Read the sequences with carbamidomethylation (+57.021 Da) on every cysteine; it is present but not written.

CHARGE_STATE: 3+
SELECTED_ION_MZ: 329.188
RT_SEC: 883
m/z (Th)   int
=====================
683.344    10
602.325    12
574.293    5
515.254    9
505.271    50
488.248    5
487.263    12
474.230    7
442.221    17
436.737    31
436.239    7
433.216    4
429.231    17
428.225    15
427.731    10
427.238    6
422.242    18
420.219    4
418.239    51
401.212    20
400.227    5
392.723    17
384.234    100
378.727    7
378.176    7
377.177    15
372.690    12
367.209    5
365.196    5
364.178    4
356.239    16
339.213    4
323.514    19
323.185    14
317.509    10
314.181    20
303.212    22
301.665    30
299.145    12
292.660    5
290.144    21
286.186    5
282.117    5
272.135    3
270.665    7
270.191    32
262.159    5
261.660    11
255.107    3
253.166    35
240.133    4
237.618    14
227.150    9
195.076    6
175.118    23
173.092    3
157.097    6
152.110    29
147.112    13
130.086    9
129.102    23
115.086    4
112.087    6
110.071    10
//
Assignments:
| m/z | ion |
|---|---|
| 147.112 | y_1 +K |
| 303.212 | y_2 +R |
| 152.110 | y_2²⁺ |
| 418.239 | y_3 +D |
| 505.271 | y_4 +S |
| 602.325 | y_5 +P |
| 301.665 | y_5²⁺ |
| 436.737 | y_7²⁺ +RN |
| 270.191 | b_2 +LR |
| 384.234 | b_3 +N |
| 683.344 | b_6 +PSD |
| 129.102 | y_1-H2O |
| 130.086 | y_1-NH3 |
| 286.186 | y_2-NH3 |
| 400.227 | y_3-H2O |
| 401.212 | y_3-NH3 |
| 487.263 | y_4-H2O |
| 488.248 | y_4-NH3 |
| 292.660 | y_5-H2O²⁺ |
| 427.731 | y_7-H2O²⁺ |
| 428.225 | y_7-NH3²⁺ |
| 253.166 | b_2-NH3 |
| 367.209 | b_3-NH3 |
| 356.239 | a_3 |
| 323.185 | precursor-H2O³⁺ |
| 323.514 | precursor-NH3³⁺ |
| 272.135 | DR internal |
| 112.087 | R-NH3 immonium |
Proposed sequence: LRNPSDRK
How sure: 99%
Other candidates: none in contention
Modified residues: none
Calculated mass: 984.5465 Da
Matched intensity: 63%
Source protein: Vesicle-associated membrane protein-associated protein A (VAPA, Q9P0L0)
Protein's organism: Homo sapiens
Measured neutral mass: 984.542 Da
Residues the ladder does not order: none

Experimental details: The sample was taken from Homo sapiens. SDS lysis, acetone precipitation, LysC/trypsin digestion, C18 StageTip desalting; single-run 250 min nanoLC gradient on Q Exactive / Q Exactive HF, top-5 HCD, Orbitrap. Experimental condition: material: cell line; strain: 59M. The proteins had been digested by trypsin. The experiment used HCD for fragmentation.